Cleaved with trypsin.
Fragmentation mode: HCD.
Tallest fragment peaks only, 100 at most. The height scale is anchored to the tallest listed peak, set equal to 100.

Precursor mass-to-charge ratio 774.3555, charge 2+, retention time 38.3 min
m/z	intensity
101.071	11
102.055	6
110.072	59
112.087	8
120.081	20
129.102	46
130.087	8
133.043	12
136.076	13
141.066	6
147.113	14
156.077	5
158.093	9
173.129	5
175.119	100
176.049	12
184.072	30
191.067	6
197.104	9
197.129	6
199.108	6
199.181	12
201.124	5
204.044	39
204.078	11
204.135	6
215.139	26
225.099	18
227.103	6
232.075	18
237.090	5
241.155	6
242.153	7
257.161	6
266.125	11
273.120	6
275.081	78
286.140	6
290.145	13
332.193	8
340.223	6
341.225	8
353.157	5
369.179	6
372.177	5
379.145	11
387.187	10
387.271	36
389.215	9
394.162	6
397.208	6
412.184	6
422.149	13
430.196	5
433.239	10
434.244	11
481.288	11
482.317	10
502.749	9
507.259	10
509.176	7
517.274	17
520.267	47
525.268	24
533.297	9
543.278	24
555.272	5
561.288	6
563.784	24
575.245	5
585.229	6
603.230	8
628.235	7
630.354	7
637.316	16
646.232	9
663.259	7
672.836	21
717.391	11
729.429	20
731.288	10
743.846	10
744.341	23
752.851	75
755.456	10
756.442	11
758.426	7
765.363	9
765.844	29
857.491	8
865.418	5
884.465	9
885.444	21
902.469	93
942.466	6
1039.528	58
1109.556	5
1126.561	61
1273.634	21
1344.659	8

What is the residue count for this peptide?
Its length is 13 residues.

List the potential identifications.
[Carbamyl]-C[Carbamidomethyl]AFSHQGSIQVDR
Chance of being right: 99%

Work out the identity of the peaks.
mz,ion
175.119,y1
902.469,y8
275.081,b2
1126.561,y10
110.072,Imm-H
1039.528,y9
520.267,y9(2+)
204.044,b1
765.844,precursor-NH3(2+)
563.784,y10(2+)
885.444,y8-NH3
672.836,y12(2+)
1273.634,y11
120.081,Imm-F
225.099,SH internal
517.274,y4
637.316,y11(2+)
290.145,y2
422.149,b3
176.049,a1
133.043,Imm-C(cam)
717.391,y6
101.071,Imm-Q
266.125,HQ internal
884.465,y8-H2O
389.215,y3
158.093,y1-NH3
197.104,SH-CO internal
1344.659,y12
112.087,Imm-R-NH3
509.176,b4
630.354,y5
628.235,b5-H2O
273.120,y2-NH3
201.124,SI internal
353.157,SHQ internal
173.129,SI-CO internal
555.272,y10-NH3(2+)

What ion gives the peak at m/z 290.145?
Peak m/z 290.145 -> y2: the last 2 residues (DR), charge 1+.

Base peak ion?
The ion y1 accounts for m/z 175.119: the last residue (R), charge 1+.